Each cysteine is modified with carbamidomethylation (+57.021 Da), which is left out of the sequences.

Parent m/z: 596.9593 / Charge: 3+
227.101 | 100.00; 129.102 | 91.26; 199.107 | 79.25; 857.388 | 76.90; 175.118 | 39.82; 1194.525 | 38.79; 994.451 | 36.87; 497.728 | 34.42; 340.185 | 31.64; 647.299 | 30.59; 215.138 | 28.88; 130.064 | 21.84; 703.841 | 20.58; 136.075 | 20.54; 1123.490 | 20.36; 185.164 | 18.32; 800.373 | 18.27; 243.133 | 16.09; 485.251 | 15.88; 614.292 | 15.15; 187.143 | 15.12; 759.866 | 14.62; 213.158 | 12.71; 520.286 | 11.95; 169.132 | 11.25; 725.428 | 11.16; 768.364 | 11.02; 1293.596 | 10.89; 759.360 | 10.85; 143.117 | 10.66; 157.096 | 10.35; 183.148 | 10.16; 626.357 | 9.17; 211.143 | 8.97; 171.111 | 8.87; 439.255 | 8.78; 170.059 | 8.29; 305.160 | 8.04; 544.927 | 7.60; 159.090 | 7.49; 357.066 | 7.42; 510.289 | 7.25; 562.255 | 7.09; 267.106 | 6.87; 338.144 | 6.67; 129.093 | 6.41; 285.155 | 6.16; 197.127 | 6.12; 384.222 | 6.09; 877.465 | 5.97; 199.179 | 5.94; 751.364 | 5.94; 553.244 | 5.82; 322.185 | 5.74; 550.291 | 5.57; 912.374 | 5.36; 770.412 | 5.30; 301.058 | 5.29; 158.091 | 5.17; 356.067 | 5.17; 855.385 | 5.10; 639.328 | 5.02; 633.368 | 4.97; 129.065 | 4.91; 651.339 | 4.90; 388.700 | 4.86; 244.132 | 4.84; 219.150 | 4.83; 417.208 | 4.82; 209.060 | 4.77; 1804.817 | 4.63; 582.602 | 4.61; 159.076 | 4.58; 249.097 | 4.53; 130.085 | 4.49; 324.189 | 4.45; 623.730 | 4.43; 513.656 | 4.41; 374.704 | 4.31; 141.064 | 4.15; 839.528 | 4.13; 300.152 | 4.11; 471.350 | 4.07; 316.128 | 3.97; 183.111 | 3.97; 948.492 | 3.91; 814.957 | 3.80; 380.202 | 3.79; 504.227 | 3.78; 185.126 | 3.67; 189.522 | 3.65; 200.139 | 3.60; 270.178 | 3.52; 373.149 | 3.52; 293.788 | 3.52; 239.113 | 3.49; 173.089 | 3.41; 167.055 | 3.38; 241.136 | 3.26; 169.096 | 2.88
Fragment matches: internal-PE at 227.101 | a2 at 129.102 | internal-PE-CO at 199.107 | y6 at 857.388 | y1 at 175.118 | y9 at 1194.525 | y7 at 994.451 | y7^2 at 497.728 | internal-PEI at 340.185 | y10^2 at 647.299 | y11^2 at 703.841 | Y immonium at 136.075 | y8 at 1123.490 | internal-IV-CO at 185.164 | y5 at 800.373 | y3^2 at 243.133 | y3 at 485.251 | y4 at 614.292 | y12-H2O^2 M+1 at 759.866 | internal-IV at 213.158 | internal-VP-CO at 169.132 | y12^2 at 768.364 | y10 at 1293.596 | y12-H2O^2 at 759.360 | internal-VA-CO at 143.117 | b2 at 157.096 | internal-VA at 171.111 | internal-VPEI at 439.255 | y2-NH3 at 305.160 | y13^3 at 544.927 | W immonium at 159.090 | internal-PEIVA at 510.289 | y8^2 at 562.255 | internal-EH at 267.106 | internal-AEH at 338.144 | internal-VP at 197.127 | y8-H2O^2 at 553.244 | y2 at 322.185 | y1-NH3 at 158.091 | internal-PEIVAE at 639.328 | internal-EH-H2O at 249.097 | internal-VAE at 300.152 | internal-WE at 316.128 | internal-GWE at 373.149 | internal-EH-CO at 239.113
Proposed peptides:
- GVPEIVAEHGWEYFR [0.99]
PTMs: none | Molecular formula: C84H117N21O23 | Monoisotopic mass: 1787.8631 Da | Explained intensity: 73% | Bonds covered: 13 of 14 | From protein: Shikimate kinase (aroK, A0A0K2G759) | Residues: 42-56 | Order taken from the database: G1-V2

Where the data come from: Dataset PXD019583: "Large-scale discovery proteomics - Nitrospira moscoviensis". The sample is from Nitrospira moscoviensis. Sample details: run type: fraction series; strain: M-1; genome: NZ_CP011801.1; material: cells; medium: NOB mineral salts medium with nitrite; setting: membrane bioreactor, steady state; extract: soluble protein fraction, high pH reversed-phase fractionated; fraction: high pH fraction 6. Protease used: trypsin. Spectrometer: Q Exactive.